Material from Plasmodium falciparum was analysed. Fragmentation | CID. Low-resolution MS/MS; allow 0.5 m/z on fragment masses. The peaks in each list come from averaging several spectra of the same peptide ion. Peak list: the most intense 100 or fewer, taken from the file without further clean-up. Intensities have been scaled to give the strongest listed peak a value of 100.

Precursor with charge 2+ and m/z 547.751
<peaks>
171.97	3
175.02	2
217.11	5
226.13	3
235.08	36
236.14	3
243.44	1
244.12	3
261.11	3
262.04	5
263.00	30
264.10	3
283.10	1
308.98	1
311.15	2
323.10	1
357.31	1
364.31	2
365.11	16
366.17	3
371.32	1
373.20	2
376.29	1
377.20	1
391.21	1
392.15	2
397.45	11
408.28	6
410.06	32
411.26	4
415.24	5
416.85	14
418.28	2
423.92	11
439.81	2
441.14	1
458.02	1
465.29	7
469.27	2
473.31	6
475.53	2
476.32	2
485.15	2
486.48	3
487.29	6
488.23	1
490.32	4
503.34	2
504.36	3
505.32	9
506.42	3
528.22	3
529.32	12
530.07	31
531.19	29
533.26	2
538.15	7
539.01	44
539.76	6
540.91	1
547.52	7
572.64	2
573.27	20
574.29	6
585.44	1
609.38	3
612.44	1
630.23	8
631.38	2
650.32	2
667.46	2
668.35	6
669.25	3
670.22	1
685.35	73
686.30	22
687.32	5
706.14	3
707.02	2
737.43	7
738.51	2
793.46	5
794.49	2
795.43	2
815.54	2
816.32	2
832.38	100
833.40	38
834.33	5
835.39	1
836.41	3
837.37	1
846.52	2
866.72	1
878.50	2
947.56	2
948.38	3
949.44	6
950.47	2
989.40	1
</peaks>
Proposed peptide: DFFYGGFNK - 0.99
Chemical formula: C54H67N11O14
Share of listed intensity explained: 61%
Residues the ladder does not order: D1-F2
Peak assignments: y7 832.38; y6 685.35; precursor-18^2 539.01; y7 M+1 833.40; a2 235.08; b3 410.06; b2 263.00; y6 M+1 686.30; b4 573.27; y7^2 416.85; y5-17 505.32; b5 630.23; y4 465.29; y6-17 668.35; y3 408.28; b4 M+1 574.29; b8 948.38; y2-17 244.12; y5-17 M+1 506.42; y2 261.11; b3-18 392.15; b5 M+1 631.38